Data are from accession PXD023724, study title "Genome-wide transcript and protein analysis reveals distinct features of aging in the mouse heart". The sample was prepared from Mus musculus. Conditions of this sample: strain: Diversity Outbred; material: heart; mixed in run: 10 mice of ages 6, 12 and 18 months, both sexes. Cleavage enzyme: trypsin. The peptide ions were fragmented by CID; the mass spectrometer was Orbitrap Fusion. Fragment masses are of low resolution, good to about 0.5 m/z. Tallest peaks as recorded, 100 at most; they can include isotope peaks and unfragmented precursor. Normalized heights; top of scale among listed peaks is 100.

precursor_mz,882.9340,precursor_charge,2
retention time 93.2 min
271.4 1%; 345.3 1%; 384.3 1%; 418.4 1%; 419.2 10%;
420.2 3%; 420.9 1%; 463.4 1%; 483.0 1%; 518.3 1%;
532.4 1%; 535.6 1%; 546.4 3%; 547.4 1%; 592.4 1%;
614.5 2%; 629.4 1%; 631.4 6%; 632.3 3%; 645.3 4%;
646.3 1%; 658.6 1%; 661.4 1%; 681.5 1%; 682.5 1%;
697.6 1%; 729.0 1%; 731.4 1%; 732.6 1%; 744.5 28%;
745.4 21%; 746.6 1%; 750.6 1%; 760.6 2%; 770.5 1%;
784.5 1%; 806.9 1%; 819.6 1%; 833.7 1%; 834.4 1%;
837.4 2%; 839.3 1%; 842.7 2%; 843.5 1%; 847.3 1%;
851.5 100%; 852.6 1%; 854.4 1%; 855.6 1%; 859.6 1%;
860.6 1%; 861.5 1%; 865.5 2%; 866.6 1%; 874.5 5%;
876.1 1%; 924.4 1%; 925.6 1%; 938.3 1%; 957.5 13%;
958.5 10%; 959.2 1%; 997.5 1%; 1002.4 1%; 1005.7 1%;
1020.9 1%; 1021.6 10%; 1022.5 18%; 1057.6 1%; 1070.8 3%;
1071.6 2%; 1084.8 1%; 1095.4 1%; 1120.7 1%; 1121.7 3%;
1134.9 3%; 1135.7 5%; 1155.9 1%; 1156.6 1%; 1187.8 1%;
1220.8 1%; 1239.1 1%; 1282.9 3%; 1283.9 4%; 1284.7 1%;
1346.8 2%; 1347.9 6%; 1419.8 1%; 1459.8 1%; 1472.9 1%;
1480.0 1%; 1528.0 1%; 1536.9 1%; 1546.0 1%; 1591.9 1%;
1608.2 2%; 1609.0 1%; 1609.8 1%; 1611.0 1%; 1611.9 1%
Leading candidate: (+229.16)-GMQVNM(+15.99)DIPDMLR
Estimated probability: 99%
Mods: a TMT 6/10/11-plex tag on the N-terminus and oxidation on M6; Calculated mass: 1763.8571 Da; Precursor mass error: -2.1 ppm; Intensity explained: 24%; Backbone bonds with an ion: 6 of 12; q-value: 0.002
Labelled peaks:
744.5 y6
1021.6 b7
419.2 y3
631.4 y5
1347.9 y11
645.3 b4
420.2 y3 13C
632.3 y5 13C
546.4 b3
1346.8 b10
614.5 y5-NH3
646.3 b4 13C
547.4 b3 13C